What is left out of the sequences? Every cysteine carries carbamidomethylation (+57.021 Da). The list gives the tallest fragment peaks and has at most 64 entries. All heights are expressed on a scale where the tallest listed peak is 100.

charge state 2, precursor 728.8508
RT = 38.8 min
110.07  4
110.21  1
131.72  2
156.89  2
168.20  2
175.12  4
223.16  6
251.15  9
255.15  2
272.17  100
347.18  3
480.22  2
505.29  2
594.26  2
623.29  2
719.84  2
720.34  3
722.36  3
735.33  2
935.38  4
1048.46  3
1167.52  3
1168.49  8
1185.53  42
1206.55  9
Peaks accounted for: {"175.12": "y1 +R", "272.17": "y2 +P", "735.33": "y6", "1206.55": "y10", "251.15": "b2 +HL", "480.22": "b4 +ND", "594.26": "b5 +N", "722.36": "b6 +K", "1185.53": "b10", "255.15": "y2-NH3", "347.18": "b3-H2O", "1167.52": "b10-H2O", "1168.49": "b10-NH3", "223.16": "a2", "719.84": "p-H2O^2+", "720.34": "p-NH3^2+", "110.07": "H immonium"}
Potential peptides: {"HLNDNKSNFDPR": "very strong, 99%"}
Precursor mass error: +1.1 ppm
Share of listed intensity explained: 92%
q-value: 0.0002
Order taken from the database: H1-L2, N3-D4, S7-D10

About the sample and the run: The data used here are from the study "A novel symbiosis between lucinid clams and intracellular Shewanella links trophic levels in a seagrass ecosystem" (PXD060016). Experimental condition: organism: Loripes orbiculatus with symbionts (Candidatus Thiodiazotropha taylori, Shewanella sp.); material: gill tissue; setting: intertidal seagrass sediment. Protease for the digest: trypsin. Measured on Q Exactive HF (HCD).